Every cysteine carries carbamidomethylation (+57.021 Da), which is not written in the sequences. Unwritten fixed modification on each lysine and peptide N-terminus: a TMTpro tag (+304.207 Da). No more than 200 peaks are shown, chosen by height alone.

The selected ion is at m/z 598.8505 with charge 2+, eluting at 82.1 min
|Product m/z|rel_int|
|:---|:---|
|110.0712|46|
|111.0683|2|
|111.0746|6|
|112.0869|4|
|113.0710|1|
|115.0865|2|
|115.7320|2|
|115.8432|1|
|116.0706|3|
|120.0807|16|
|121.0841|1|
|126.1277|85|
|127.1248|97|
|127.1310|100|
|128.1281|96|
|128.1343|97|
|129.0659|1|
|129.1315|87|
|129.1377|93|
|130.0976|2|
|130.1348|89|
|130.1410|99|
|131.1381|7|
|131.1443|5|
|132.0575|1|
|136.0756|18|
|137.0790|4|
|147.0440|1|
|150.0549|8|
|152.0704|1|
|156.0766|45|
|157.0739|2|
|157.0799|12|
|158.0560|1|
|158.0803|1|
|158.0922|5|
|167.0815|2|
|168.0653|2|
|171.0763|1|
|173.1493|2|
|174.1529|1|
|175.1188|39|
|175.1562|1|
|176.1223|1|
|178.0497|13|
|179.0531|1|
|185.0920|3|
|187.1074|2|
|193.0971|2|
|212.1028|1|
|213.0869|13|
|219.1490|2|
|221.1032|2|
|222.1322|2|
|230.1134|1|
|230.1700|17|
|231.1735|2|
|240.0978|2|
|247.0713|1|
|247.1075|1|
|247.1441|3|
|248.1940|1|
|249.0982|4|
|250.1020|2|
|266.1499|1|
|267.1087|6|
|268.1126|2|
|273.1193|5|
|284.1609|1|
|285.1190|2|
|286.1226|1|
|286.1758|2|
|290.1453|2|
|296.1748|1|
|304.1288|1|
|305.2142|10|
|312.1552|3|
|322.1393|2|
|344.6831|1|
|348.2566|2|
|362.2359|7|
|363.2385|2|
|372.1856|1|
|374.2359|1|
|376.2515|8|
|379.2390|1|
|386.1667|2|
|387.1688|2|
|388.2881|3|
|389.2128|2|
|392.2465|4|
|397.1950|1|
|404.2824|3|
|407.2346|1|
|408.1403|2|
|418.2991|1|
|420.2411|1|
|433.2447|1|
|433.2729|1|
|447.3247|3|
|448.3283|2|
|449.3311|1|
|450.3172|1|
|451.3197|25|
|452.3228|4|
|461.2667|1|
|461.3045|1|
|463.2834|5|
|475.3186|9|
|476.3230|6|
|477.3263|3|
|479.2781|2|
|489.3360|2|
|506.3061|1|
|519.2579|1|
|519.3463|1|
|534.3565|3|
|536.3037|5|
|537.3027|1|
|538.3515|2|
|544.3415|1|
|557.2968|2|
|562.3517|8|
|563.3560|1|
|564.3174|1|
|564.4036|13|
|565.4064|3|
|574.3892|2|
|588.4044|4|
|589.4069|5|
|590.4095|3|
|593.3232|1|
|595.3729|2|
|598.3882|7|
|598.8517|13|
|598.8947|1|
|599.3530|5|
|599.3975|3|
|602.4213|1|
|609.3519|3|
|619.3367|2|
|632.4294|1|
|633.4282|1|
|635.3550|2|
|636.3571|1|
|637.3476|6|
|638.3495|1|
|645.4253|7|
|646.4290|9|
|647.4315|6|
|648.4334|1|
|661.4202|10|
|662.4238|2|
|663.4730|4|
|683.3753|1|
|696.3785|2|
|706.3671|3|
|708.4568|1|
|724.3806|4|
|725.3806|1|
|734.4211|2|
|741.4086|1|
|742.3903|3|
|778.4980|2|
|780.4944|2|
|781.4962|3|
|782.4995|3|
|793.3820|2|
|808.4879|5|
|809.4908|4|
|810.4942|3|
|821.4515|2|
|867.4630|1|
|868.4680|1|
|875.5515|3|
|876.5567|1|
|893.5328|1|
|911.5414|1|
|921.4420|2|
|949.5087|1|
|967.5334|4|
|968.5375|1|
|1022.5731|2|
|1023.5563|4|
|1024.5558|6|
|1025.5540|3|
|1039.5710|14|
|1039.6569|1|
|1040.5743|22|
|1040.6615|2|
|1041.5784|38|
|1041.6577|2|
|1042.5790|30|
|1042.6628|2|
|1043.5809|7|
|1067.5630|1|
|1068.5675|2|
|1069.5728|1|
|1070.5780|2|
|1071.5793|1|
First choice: ASVVFVDR - secure, 99%
Mods: only the fixed ones; Elemental formula: C48[13C]7H90N12[15N]2O15; Calculated mass: 1195.6886 Da; Precursor error: -1.8 ppm; Cleavages seen: 7 of 7; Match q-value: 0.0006; Source protein: Sec1 family domain-containing protein 2 (SCFD2, Q8WU76); Organism: Homo sapiens; Measured neutral mass: 1195.686 Da
Fragment assignments: 112.0869 (imm. R-NH3) | 120.0807 (imm. F) | 121.0841 (imm. F iso1) | 126.1277 (reporter) | 127.1248 (reporter) | 127.1310 (reporter) | 128.1281 (reporter) | 128.1343 (reporter) | 129.1315 (reporter) | 129.1377 (reporter) | 130.1348 (reporter) | 130.1410 (reporter) | 131.1381 (reporter) | 131.1443 (reporter) | 158.0922 (y1-NH3) | 175.1188 (y1) | 176.1223 (y1 iso1) | 273.1193 (y2-NH3) | 290.1453 (y2) | 305.2142 (tag ion) | 348.2566 (a1) | 372.1856 (y3-NH3) | 376.2515 (b1) | 389.2128 (y3) | 463.2834 (b2) | 519.2579 (y4-NH3) | 534.3565 (a3) | 544.3415 (b3-H2O) | 562.3517 (b3) | 563.3560 (b3 iso1) | 598.8517 (prec++) | 599.3530 (prec++ iso1) | 633.4282 (a4) | 635.3550 (y5) | 636.3571 (y5 iso1) | 661.4202 (b4) | 662.4238 (b4 iso1) | 734.4211 (y6) | 780.4944 (a5) | 808.4879 (b5) | 809.4908 (b5 iso1) | 810.4942 (b5 iso2) | 821.4515 (y7)

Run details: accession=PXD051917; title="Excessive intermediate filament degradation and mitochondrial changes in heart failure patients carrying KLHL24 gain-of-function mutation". Source species: Homo sapiens. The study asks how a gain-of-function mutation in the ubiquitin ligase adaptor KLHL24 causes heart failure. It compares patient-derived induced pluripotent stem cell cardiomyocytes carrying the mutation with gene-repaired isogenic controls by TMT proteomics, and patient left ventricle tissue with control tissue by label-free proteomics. The digesting enzyme was trypsin. Recorded with HCD fragmentation (instrument: Orbitrap Exploris 480).